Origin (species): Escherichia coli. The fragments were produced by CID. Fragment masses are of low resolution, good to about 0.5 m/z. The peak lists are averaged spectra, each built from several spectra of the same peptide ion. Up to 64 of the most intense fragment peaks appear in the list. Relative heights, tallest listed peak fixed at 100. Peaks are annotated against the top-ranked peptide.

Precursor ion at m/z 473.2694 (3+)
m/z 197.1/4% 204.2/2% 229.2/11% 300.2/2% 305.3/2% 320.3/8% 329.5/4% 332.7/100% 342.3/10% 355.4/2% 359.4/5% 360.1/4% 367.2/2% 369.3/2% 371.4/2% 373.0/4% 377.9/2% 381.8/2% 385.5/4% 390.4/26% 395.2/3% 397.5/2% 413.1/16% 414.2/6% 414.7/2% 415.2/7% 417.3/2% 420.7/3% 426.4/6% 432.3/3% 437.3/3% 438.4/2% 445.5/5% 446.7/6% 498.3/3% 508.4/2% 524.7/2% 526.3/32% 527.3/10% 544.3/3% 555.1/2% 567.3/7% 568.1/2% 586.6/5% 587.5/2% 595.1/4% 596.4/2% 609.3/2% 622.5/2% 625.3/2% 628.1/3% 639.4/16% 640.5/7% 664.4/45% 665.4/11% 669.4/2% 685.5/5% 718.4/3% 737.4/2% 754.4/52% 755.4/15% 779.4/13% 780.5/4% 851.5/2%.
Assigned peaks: 204.2 (y2), 300.2 (b3), 332.7 (y6++), 390.4 (y7++), 395.2 (b4-H2O), 413.1 (b4), 414.2 (b4 iso1), 446.7 (y8++), 526.3 (b5), 527.3 (b5 iso1), 567.3 (y5), 639.4 (b6), 640.5 (b6 iso1), 664.4 (y6), 665.4 (y6 iso1), 754.4 (b7), 755.4 (b7 iso1), 779.4 (y7), 780.5 (y7 iso1), 851.5 (b8)
Candidates:
* LEGILLDPVYTGK, confident
Modified residues: none | Molecular formula: C66H108N14O20 | Explained intensity: 71% | Residues whose order the peaks leave open: L1-G3, V9-T11, G12-K13